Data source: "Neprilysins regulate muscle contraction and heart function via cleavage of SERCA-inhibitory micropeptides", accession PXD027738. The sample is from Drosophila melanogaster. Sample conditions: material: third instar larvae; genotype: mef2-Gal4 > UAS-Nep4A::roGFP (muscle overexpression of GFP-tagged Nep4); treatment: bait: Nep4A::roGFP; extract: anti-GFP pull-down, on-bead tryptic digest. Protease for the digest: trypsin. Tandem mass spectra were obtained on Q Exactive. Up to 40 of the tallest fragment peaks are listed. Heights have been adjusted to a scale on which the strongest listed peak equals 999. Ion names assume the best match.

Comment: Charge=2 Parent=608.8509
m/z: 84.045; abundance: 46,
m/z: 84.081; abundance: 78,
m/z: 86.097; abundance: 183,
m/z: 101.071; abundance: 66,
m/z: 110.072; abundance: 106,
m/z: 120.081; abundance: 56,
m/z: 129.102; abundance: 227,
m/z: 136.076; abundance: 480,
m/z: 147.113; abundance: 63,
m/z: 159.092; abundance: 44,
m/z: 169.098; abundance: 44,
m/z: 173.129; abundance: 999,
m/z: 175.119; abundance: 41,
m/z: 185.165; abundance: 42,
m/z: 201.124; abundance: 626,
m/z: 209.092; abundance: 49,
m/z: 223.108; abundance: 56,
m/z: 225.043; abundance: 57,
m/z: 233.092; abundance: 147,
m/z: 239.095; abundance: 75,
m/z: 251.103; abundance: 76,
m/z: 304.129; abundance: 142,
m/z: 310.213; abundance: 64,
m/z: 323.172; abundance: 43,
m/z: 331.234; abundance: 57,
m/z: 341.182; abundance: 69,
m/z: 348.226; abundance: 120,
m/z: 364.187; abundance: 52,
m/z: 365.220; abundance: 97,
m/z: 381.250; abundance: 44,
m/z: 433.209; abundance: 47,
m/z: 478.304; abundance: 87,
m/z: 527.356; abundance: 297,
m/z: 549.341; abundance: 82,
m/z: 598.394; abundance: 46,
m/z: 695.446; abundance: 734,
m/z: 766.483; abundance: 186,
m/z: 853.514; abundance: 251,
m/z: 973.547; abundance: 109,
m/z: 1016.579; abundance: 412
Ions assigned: y1 147.113 | y3 331.234 | y5 527.356 | y6 598.394 | y7 695.446 | y7²⁺ 348.226 | y8 766.483 | y9 853.514 | y10 1016.579 | b2 201.124 | b3 364.187 | y1-H2O 129.102 | b4-H2O 433.209 | a2 173.129 | int. AP 169.098 | int. YS-CO 223.108 | int. YS-H2O 233.092 | int. YS 251.103 | int. PVL 310.213 | int. PAPV 365.220 | int. APVL 381.250 | int. PAPVL 478.304 | int. PAPVLA 549.341 | imm. K-NH3 84.081 | imm. L/I 86.097 | imm. Y 136.076
Possible peptides:
#1 TVYSAPAPVLAK 0.99
Elemental formula: C57H93N13O16
Error: +0.8 ppm
Share of listed intensity explained: 85%
Bonds covered: 8 of 11
Taxon: Drosophila melanogaster
Measured neutral mass: 1215.687 Da